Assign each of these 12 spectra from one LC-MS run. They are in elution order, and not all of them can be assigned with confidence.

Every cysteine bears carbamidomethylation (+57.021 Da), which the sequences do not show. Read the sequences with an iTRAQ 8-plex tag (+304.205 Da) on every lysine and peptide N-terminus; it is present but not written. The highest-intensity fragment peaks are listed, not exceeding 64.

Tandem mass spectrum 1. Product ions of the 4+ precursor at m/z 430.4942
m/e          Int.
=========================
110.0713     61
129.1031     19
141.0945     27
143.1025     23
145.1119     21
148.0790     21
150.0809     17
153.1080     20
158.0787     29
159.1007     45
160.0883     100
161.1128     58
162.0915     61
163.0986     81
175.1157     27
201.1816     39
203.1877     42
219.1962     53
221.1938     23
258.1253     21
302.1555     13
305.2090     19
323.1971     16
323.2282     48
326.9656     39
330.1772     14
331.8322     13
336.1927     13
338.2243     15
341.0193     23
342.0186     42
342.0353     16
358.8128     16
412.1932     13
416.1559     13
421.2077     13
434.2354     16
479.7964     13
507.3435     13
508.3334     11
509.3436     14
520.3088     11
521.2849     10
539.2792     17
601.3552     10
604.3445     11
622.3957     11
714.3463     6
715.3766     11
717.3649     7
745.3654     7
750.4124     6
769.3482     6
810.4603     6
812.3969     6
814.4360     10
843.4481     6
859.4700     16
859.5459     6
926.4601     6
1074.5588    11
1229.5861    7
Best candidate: unidentified

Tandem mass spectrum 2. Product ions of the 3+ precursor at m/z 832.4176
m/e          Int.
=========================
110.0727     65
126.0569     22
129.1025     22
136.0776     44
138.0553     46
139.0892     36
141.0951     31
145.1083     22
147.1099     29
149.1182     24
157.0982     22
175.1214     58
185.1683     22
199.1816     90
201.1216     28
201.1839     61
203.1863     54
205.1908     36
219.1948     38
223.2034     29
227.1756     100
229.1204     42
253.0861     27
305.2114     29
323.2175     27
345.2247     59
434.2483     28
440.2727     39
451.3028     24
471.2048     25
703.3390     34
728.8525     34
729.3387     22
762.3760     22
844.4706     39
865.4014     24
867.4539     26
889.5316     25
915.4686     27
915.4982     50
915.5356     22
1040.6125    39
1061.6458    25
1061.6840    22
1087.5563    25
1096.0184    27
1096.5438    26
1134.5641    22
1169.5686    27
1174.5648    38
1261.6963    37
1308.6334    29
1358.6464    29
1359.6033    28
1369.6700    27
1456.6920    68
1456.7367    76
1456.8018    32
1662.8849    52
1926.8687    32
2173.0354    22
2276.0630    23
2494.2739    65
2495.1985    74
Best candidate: no reliable match

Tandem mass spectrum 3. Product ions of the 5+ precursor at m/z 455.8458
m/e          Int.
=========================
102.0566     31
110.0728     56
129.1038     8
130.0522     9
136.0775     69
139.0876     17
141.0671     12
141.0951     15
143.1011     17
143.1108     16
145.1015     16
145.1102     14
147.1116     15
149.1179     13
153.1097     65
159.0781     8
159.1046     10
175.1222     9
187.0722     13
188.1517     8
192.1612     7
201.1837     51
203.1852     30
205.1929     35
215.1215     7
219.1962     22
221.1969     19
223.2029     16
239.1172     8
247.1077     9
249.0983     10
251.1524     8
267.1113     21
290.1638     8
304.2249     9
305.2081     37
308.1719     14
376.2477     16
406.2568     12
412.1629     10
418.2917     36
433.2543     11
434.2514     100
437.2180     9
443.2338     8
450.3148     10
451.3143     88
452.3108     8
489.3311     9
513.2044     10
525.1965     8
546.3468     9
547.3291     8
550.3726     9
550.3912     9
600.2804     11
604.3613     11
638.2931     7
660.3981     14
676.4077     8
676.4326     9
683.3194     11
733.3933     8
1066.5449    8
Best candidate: ELGEYGLHEYTEVK
P(correct): 0.90
Calculated monoisotopic mass: 2274.1993 Da
Mass error: -2.9 ppm
Cleavages seen: 7 of 13
Source protein: Aldehyde dehydrogenase domain-containing protein (ALDH1A1, A0ABI7Y9T4)
Position in protein: 477-490
Taxon: Felis catus
Fragment ions: 110.07: immonium H, 136.08: immonium Y, 305.21: whole tag, 406.26: a1, 434.25: b1, 451.31: y1, 547.33: b2, 550.39: y2, 604.36: b3, 733.39: b4, 1066.54: b7

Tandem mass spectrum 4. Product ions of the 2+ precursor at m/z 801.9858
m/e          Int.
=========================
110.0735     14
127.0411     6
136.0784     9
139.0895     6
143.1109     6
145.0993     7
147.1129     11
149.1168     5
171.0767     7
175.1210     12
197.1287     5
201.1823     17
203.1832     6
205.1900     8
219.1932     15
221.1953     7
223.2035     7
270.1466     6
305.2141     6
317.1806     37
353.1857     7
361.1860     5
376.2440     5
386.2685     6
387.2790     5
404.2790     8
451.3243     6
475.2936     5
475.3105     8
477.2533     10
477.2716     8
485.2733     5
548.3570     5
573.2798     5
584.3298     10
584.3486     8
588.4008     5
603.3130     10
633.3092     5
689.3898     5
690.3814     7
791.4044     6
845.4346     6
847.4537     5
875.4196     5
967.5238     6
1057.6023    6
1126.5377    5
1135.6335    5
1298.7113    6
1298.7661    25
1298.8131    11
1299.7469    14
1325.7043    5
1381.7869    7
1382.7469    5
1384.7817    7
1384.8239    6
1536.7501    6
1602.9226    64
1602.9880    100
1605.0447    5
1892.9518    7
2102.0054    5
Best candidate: unidentified

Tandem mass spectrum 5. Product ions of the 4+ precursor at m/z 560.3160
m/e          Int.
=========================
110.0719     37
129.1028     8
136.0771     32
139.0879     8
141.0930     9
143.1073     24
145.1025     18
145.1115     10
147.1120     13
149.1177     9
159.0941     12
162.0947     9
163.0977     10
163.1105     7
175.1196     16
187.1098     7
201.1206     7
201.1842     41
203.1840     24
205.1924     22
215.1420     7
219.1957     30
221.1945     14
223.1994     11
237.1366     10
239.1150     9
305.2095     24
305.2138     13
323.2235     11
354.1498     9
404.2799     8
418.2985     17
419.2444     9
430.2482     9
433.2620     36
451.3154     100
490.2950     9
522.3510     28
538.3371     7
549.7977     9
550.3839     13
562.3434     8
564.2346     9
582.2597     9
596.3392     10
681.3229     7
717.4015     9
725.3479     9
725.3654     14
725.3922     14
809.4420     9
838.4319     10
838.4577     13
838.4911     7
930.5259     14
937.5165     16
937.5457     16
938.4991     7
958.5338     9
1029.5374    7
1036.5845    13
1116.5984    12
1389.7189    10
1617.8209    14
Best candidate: QYELVVHTDIDVAK
P(correct): 0.98
Calculated monoisotopic mass: 2237.2517 Da
Mass error: -7.5 ppm
Cleavages seen: 10 of 13
Source protein: NADPH--cytochrome P450 reductase (POR, A0ABI7WFJ3)
Position in protein: 366-379
Taxon: Felis catus
Fragment ions: 110.07: immonium H, 136.08: immonium Y, 305.21: whole tag, 433.26: b1, 451.32: y1, 522.35: y2, 596.34: b2, 725.37: b3, 838.46: b4, 937.52: b5, 1036.58: b6, 1389.72: b9, 1617.82: b11

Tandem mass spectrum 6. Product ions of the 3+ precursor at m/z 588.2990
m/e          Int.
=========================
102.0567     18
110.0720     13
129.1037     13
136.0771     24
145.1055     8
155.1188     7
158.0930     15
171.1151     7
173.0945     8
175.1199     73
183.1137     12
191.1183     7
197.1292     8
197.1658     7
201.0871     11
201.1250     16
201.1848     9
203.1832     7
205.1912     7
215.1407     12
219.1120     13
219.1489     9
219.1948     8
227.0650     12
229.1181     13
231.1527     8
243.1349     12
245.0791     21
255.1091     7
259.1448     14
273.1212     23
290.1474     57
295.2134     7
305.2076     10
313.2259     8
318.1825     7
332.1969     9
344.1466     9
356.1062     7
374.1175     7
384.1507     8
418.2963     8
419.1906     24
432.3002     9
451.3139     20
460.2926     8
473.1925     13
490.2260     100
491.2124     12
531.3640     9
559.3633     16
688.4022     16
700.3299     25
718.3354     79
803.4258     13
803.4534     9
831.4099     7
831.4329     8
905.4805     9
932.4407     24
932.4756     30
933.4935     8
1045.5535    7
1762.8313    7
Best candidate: unidentified

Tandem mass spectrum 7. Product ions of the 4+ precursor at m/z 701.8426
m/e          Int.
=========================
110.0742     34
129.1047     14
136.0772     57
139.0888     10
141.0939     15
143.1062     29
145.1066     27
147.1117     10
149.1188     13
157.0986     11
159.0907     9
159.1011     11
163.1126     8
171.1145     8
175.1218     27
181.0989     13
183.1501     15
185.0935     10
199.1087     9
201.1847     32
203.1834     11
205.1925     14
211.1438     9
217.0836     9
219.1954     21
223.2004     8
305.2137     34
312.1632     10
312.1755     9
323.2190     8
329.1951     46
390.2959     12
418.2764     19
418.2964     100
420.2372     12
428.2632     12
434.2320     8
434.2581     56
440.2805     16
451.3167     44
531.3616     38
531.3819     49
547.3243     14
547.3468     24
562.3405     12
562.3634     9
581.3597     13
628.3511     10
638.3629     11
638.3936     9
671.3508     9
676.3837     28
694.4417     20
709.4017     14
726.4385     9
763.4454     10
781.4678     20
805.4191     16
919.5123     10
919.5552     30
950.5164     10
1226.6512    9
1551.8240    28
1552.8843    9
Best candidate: ELEETSEETGHWQSMFQK
P(correct): 0.75
Other contenders: anything else (confidence 0.25)
Fragment ions: 110.07: immonium H, 159.09: immonium W, 305.21: whole tag, 434.26: b1, 451.32: y1, 547.35: b2, 562.34: y2-NH3, 676.38: b3, 726.44: y3, 805.42: b4

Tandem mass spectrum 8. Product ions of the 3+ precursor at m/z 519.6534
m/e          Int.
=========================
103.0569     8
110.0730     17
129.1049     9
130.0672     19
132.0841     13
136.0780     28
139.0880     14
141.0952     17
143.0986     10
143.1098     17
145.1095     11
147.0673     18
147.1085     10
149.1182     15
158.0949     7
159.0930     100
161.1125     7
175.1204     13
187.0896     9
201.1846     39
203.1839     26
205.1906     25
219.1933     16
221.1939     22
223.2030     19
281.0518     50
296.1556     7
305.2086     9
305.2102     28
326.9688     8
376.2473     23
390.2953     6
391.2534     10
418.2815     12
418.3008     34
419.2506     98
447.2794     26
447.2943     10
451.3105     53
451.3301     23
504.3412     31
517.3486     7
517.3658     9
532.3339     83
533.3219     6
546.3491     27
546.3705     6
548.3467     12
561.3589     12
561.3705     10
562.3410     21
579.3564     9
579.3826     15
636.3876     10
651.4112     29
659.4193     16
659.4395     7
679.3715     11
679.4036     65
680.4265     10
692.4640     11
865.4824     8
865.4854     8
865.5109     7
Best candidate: NLFWIQK
P(correct): 0.80
Other contenders: anything else (confidence 0.20)
Fragment ions: 159.09: immonium W, 305.21: whole tag, 391.25: a1, 419.25: b1, 451.31: y1, 504.34: a2, 532.33: b2, 561.36: y2-H2O, 562.34: y2-NH3, 579.38: y2, 651.41: a3, 679.40: b3, 692.46: y3, 865.49: b4

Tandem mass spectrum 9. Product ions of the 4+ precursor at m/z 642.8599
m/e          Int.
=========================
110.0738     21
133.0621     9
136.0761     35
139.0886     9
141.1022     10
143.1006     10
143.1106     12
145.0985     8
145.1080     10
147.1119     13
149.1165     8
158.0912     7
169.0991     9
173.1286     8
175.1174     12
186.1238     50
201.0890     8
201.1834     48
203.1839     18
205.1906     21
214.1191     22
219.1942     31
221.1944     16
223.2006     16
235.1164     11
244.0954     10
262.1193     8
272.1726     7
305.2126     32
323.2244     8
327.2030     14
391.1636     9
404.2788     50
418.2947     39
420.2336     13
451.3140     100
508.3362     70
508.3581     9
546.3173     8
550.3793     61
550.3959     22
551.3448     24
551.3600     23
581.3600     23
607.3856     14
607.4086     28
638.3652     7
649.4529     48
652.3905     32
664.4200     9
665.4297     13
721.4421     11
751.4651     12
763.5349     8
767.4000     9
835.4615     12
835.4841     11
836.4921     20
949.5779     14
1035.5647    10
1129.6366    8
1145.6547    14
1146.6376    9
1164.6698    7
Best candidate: IYAVEASTMAQHAEVLVK
P(correct): 0.60
Other contenders: anything else (confidence 0.40)
Fragment ions: 110.07: immonium H, 136.08: immonium Y, 305.21: whole tag, 391.16: int ASTM, 418.29: b1, 451.31: y1, 550.38: y2, 581.36: b2, 638.37: prec-H2O++++, 652.39: b3, 751.47: b4

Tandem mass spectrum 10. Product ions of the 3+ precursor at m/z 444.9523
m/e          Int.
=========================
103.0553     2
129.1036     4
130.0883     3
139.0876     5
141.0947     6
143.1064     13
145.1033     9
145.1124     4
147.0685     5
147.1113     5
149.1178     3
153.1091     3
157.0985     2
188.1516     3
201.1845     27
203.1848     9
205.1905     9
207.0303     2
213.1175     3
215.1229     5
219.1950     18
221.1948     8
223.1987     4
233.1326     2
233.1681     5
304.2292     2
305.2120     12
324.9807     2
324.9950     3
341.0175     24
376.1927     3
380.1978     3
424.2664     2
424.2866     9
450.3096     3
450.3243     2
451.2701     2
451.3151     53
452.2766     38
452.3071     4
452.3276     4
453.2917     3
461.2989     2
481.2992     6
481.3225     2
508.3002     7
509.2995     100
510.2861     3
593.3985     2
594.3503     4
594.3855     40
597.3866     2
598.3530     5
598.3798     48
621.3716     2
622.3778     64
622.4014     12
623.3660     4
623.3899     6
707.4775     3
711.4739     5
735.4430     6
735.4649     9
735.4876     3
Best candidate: unassigned

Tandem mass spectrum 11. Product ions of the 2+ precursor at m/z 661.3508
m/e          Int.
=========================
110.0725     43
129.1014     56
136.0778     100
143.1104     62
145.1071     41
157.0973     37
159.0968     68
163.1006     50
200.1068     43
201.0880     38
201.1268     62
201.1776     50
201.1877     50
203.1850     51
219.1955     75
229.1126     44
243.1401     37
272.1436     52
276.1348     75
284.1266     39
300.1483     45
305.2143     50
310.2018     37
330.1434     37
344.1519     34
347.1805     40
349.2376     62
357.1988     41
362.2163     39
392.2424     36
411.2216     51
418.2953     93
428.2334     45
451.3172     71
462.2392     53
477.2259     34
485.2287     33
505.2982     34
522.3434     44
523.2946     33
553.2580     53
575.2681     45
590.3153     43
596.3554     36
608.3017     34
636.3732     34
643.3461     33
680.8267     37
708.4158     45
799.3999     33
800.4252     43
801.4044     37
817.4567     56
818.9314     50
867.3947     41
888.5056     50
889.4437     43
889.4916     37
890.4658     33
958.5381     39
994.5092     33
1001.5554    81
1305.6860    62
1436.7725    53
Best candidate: none found

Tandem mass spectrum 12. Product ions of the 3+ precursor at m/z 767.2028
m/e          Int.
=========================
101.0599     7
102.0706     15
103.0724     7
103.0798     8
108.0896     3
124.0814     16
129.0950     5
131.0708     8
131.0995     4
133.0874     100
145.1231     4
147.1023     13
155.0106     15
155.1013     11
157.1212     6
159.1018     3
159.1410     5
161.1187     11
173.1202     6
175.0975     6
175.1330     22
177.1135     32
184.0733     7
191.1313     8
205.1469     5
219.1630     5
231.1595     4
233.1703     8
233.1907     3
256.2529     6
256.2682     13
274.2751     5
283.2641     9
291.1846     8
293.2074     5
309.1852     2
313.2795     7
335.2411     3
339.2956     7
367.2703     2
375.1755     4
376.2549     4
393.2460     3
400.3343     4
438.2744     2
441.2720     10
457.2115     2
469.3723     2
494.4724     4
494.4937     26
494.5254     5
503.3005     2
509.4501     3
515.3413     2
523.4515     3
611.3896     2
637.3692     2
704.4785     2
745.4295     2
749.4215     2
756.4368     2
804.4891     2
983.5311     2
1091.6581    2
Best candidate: unidentified

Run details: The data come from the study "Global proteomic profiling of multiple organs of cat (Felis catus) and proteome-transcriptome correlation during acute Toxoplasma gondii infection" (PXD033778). Species sampled: Felis catus. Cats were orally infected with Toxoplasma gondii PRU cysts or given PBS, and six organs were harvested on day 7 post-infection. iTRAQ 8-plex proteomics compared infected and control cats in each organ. The sample: time: 7 days post-infection. Digestion of the proteins employed trypsin. Spectra were acquired on TripleTOF 5600.